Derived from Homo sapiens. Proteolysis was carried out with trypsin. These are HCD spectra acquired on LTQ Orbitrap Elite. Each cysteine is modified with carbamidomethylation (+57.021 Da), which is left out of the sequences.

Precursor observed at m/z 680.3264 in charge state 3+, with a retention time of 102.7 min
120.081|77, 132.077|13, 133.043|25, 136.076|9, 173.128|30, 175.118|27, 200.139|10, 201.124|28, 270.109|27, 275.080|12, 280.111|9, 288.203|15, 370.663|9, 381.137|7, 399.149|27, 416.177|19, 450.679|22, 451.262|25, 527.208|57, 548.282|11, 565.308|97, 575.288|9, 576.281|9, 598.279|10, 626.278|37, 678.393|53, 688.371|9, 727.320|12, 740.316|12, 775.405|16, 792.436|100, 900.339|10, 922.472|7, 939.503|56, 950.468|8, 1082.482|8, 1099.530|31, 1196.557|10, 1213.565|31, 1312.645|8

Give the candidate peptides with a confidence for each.
LSPGDEQVNCFNINYLR
Chance of being right: 0.99

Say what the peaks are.
mz,ion
175.12,y1 +R
288.20,y2 +L
451.26,y3 +Y
565.31,y4 +N
678.39,y5 +I
792.44,y6 +N
939.50,y7 +F
1099.53,y8 +C
1213.57,y9 +N
1312.65,y10 +V
201.12,b2 +LS
727.32,b7
548.28,y4-NH3
775.41,y6-NH3
922.47,y7-NH3
1196.56,y9-NH3
173.13,a2
270.11,PGD internal
275.08,NC internal
399.15,PGDE internal
527.21,PGDEQ internal
626.28,PGDEQV internal
120.08,imm. F
133.04,imm. C(cam)
136.08,imm. Y

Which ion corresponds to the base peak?
Peak m/z 792.436 -> y6: the last 6 residues (NINYLR), charge 1+.

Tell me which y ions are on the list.
y1, y2, y3, y4, y5, y6, y7, y8, y9 and y10.

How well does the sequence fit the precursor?
With a calculated m/z of 680.3266, the error comes to -0.2 ppm.

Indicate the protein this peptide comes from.
Extracellular matrix protein 1 (ECM1, Q16610), residues 489 to 505.